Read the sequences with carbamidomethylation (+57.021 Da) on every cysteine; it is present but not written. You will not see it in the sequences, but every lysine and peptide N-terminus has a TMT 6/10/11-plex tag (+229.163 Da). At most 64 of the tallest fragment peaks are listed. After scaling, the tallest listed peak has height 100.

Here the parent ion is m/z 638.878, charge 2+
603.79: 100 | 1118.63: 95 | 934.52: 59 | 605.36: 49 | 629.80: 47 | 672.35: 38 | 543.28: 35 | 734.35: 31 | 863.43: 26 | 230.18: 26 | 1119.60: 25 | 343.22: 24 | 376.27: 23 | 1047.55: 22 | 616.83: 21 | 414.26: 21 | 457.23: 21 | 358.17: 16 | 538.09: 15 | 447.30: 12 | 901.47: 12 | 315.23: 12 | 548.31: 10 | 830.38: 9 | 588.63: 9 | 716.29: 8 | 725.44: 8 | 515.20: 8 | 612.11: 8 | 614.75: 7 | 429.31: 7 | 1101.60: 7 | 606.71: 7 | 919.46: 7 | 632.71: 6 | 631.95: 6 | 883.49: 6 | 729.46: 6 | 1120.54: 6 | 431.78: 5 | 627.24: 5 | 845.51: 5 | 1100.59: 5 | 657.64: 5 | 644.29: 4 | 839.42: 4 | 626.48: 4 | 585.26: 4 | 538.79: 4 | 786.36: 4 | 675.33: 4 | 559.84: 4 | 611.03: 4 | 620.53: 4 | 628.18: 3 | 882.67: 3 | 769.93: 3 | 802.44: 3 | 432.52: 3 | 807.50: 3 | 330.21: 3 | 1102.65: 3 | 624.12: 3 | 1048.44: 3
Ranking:
- LAEEGTAK - 0.99
PTMs: only the fixed ones; Monoisotopic mass: 1275.7440 Da; Cleavages seen: 7 of 7; Measured neutral mass: 1275.741 Da; Termini: one end was not made by the enzyme; Stretches of unproven order: none
Matched peaks:
mz,ion
376.27,y1
447.30,y2
548.31,y3
605.36,y4
734.35,y5
863.43,y6
934.52,y7
343.22,b1
414.26,b2
543.28,b3
672.35,b4
729.46,b5
830.38,b6
901.47,b7
358.17,y1-H2O
429.31,y2-H2O
716.29,y5-H2O
845.51,y6-H2O
883.49,b7-H2O
315.23,a1
802.44,a6
629.80,parent-H2O²⁺

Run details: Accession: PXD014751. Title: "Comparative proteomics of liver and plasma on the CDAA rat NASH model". Sample from Rattus norvegicus. Rats were fed a choline-deficient L-amino acid-defined (CDAA) diet with cholesterol to induce NASH or a choline-supplemented (CSAA) control diet, and liver and plasma were profiled by TMT proteomics at 12 weeks to find fibrosis-predictive plasma biomarkers. Healthy and diseased animals were distributed equally across TMT plexes, and the results were integrated with liver RNA-Seq and histology. Recorded for this sample: strain: Han Wistar (RjHan:WI); time: 12 weeks on diet; diet: CDAA and CSAA animals mixed in one TMT plex. The digest was prepared with trypsin. The mass spectrometer used was Orbitrap Fusion Lumos, with CID as the fragmentation method. Low-resolution MS/MS; allow 0.5 m/z on fragment masses.